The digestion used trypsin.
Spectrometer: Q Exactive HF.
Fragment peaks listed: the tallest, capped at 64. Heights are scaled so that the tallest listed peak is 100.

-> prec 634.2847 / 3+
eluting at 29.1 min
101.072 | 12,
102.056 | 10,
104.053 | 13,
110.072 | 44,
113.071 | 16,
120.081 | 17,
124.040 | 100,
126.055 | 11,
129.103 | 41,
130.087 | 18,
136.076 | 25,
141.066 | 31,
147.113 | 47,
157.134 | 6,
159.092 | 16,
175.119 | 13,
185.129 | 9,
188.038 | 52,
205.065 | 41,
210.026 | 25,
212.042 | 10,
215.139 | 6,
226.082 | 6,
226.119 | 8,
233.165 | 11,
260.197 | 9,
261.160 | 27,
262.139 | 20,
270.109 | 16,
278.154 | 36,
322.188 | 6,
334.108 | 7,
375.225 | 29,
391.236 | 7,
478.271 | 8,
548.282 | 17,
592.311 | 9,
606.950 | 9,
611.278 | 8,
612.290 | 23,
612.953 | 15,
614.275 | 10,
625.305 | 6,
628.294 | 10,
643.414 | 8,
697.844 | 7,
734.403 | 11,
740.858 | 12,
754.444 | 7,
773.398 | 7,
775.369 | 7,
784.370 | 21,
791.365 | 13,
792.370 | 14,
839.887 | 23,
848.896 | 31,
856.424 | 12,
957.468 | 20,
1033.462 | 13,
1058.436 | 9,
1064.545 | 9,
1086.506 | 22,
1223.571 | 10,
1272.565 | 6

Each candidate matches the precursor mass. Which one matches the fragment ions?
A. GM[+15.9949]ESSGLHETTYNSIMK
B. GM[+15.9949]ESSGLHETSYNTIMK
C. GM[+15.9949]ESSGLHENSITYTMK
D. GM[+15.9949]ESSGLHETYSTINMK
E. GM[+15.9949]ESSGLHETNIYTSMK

Answer: A
How many b and y ions does each candidate match? 15 for A, 13 for B, 12 for C, 12 for D and 13 for E.

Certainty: confident, 99%
Marked peaks:
immonium E	102.06
immonium M	104.05
immonium H	110.07
y1-H2O	129.10
y1-NH3	130.09
immonium Y	136.08
b2-CH4SO	141.07
y1	147.11
b2	205.07
b3-CH4SO	270.11
y2	278.15
b3	334.11
y3	391.24
y4	478.27
y5	592.31
y10^2	612.29
p-CH4SO^3	612.95
b7-CH4SO	614.28
y13^2	740.86
y14-H2O^2	775.37
y14^2	784.37
y15-H2O^2	839.89
y15^2	848.90
y7	856.42
y8	957.47
y9	1086.51
y10	1223.57